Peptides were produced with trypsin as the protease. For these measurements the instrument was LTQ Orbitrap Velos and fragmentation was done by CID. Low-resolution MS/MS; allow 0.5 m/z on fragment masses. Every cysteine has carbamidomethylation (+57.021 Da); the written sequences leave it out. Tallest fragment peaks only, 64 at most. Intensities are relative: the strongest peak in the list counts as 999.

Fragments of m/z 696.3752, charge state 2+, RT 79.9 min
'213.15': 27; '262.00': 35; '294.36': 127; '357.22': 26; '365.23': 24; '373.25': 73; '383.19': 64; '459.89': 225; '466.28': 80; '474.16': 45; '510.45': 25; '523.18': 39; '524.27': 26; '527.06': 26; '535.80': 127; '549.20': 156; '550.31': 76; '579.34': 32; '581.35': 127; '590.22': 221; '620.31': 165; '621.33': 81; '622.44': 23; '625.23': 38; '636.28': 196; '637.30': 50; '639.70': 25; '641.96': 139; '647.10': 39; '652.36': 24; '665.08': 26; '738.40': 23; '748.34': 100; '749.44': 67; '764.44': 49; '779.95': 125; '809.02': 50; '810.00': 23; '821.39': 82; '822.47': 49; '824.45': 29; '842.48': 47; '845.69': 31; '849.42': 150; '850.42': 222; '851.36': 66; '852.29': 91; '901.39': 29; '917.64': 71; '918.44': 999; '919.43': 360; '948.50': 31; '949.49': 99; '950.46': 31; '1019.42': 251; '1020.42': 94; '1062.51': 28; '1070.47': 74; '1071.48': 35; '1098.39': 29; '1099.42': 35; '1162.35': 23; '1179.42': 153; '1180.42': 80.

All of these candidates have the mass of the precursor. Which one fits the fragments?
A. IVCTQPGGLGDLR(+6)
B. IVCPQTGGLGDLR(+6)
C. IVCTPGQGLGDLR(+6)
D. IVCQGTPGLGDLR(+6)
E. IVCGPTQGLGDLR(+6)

C; IVCTPGQGLGDLR(+6). Number of matched b and y ions: 15 for A, 12 for B, 18 for C, 12 for D and 15 for E.

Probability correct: 99%
Assigned peaks:
- b2, 213.15
- y2, 294.36
- b3, 373.25
- y9^2, 459.89
- y4, 466.28
- b4, 474.16
- y10^2, 510.45
- y5, 579.34
- y11-H2O^2, 581.35
- y11^2, 590.22
- y6, 636.28
- y6 isotope, 637.30
- b7-H2O, 738.40
- y7, 764.44
- y8, 821.39
- y8 isotope, 822.47
- y9-NH3, 901.39
- y9, 918.44
- y9 isotope, 919.43
- y10, 1019.42
- y10 isotope, 1020.42
- a11, 1070.47
- b11, 1098.39
- y11, 1179.42
- y11 isotope, 1180.42